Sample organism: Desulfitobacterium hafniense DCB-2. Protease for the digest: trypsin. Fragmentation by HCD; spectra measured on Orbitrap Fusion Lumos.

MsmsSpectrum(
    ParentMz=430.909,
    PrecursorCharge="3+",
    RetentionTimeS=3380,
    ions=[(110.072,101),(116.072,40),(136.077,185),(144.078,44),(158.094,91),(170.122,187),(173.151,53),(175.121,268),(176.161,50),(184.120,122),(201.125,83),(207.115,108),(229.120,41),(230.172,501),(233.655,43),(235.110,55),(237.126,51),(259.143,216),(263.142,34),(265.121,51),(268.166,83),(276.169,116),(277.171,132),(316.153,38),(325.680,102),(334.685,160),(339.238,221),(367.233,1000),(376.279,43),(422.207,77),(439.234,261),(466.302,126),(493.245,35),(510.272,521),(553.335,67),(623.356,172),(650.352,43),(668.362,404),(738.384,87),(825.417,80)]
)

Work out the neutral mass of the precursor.
1289.705 Da, obtained as 3 × (m/z − 1.00728).

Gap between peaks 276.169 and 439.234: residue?
Peak-to-peak difference 163.065; matches tyrosine (Y), residue mass 163.063.

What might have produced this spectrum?
[TMT6plex]-HVSDIAYTR - 99%

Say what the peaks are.
175.121 → y(1)
276.169 → y(2)
439.234 → y(3)
510.272 → y(4)
623.356 → y(5)
738.384 → y(6)
825.417 → y(7)
367.233 → b(1)
184.120 → b(1)^2+
466.302 → b(2)
233.655 → b(2)^2+
553.335 → b(3)
277.171 → b(3)^2+
668.362 → b(4)
334.685 → b(4)^2+
158.094 → y(1)-17
259.143 → y(2)-17
422.207 → y(3)-17
493.245 → y(4)-17
268.166 → b(3)-18^2+
650.352 → b(4)-18
325.680 → b(4)-18^2+
339.238 → a(1)
201.125 → internal DI-28
207.115 → internal AY-28
229.120 → internal DI
235.110 → internal AY
237.126 → internal YT-28
265.121 → internal YT
316.153 → internal SDI
110.072 → imm. H
136.077 → imm. Y
230.172 → cleaved tag

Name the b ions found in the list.
b1, b2, b3 and b4.

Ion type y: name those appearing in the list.
y1, y2, y3, y4, y5, y6 and y7.

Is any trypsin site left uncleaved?
No site was missed.

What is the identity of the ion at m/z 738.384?
The peak at m/z 738.384 belongs to y(6), i.e. the last 6 residues (DIAYTR), charge 1+.